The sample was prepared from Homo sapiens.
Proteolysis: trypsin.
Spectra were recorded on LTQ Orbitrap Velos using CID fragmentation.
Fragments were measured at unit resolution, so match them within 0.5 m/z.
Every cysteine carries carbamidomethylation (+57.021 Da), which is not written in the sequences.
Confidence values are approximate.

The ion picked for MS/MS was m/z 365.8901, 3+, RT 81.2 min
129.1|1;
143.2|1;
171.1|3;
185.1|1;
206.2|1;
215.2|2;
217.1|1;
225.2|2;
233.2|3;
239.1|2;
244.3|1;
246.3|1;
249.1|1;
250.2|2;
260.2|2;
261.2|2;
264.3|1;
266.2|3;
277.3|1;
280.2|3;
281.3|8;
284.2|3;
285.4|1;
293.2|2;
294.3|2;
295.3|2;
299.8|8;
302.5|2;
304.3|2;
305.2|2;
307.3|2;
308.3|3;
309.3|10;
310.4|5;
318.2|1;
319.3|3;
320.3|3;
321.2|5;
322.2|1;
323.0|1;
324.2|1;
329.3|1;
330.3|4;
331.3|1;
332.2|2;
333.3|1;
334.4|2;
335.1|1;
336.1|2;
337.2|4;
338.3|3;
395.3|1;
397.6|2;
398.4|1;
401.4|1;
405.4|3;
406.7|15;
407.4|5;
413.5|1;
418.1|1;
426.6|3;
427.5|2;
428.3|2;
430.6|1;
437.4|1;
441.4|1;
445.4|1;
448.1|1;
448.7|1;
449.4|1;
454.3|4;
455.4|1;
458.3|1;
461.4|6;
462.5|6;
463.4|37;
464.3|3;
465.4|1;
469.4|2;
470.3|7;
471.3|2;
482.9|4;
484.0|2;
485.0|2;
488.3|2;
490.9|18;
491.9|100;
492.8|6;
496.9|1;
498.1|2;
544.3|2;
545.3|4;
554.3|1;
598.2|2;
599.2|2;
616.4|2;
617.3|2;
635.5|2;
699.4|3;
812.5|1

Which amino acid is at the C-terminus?
R, that is, arginine.

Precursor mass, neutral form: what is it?
It comes to 1094.648 Da, via (m/z − 1.00728) × 3.

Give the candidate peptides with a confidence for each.
LGILTHLYR(+10.01) [99%]

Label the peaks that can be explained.
b2 (171.1), b3 (284.2), y4++ (299.8), b6-H2O++ or y7+++ (309.3), y6++ (406.7), y3 (461.4), y7++ (463.4), y8++ (491.9), y5 (699.4)

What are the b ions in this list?
b2 and b3.

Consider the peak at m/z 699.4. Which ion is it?
The ion y5 accounts for m/z 699.4: the last 5 residues (THLYR), charge 1+.

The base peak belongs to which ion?
m/z 491.9, ion y8++, the last 8 residues (GILTHLYR), charge 2+.